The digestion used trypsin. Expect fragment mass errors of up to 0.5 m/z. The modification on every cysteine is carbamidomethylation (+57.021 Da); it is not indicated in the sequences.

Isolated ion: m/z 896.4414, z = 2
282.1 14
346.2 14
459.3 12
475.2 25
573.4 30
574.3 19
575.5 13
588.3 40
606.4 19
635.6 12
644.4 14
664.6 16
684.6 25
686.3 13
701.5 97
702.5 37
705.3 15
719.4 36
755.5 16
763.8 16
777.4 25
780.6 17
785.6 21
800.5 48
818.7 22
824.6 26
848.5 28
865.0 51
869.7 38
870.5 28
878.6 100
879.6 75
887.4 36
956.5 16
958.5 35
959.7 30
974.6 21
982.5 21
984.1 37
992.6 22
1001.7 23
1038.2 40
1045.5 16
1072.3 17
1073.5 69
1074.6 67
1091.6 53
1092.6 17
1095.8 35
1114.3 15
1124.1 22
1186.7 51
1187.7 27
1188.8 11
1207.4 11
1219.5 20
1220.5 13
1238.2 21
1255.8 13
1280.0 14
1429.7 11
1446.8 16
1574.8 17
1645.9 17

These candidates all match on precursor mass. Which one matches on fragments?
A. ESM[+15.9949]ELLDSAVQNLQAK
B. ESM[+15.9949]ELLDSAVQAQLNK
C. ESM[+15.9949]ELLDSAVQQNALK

Option: A; peptide: ESM[+15.9949]ELLDSAVQNLQAK. Matched b and y ion counts: 16 for A, 12 for B and 12 for C.

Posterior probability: 0.98
Peak labels: 459.3 = y4, 573.4 = y5, 701.5 = y6, 800.5 = y7, 958.5 = y9, 1073.5 = y10, 1186.7 = y11, 606.4 = b5, 719.4 = b6, 992.6 = b9, 1091.6 = b10, 1219.5 = b11, 1446.8 = b13, 1574.8 = b14, 475.2 = b4-H2O, 588.3 = b5-H2O, 1429.7 = b13-NH3, 346.2 = b3-H2O or y3, 1645.9 = b15 or y15-NH3, 887.4 = precursor-H2O²⁺, 702.5 = y6 iso1, 1092.6 = b10 iso1, 1187.7 = y11 iso1, 1220.5 = b11 iso1